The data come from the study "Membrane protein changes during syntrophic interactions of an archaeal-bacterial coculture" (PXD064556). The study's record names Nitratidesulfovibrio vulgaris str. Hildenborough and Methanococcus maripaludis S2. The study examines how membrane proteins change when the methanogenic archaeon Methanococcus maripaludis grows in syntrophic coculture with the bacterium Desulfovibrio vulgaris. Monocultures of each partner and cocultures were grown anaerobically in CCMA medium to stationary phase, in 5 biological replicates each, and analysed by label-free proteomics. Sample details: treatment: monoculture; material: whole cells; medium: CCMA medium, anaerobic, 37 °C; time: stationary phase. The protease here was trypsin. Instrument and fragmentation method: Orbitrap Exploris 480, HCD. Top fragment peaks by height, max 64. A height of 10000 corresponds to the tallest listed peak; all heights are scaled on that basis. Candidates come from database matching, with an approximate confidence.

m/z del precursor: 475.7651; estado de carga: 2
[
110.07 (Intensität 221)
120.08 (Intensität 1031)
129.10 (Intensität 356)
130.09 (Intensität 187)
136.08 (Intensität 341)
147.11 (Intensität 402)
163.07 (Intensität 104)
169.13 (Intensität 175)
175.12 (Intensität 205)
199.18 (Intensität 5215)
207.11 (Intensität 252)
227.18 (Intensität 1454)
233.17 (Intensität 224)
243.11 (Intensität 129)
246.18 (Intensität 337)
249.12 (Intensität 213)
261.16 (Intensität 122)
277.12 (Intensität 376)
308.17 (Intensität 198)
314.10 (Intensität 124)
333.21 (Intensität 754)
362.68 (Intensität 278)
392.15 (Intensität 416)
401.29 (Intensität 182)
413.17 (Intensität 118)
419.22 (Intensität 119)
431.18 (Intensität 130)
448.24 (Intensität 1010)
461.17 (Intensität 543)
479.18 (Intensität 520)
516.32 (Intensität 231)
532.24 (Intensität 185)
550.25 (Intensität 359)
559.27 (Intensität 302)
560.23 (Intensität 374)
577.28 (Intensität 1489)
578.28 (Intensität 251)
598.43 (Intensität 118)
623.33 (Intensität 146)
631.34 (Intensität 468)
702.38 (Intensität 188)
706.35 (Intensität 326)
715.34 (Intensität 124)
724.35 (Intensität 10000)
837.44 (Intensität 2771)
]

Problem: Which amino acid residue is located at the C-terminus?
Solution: Residue: lysine (K).

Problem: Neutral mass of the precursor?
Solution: Computed: 949.516 Da. Method: (m/z − 1.00728) × 2.

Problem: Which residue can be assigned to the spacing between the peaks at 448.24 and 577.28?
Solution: The observed gap, 129.04, agrees with the residue mass of glutamate (E), 129.04.

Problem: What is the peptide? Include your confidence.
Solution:
  LLFEDSVK (secure)

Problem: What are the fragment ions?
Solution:
147.11: y1
246.18: y2
333.21: y3
448.24: y4
577.28: y5
724.35: y6
362.68: y6^2
837.44: y7
419.22: y7^2
227.18: b2
129.10: y1-18
130.09: y1-17
559.27: y5-18
706.35: y6-18
199.18: a2
233.17: int LF-28
249.12: int FE-28
261.16: int LF
277.12: int FE
392.15: int FED
479.18: int FEDS
120.08: F immonium

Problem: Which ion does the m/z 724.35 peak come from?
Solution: m/z 724.35 is y6: the last 6 residues (FEDSVK), charge 1+.

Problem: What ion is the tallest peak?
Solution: m/z 724.35: y6, the last 6 residues (FEDSVK), charge 1+.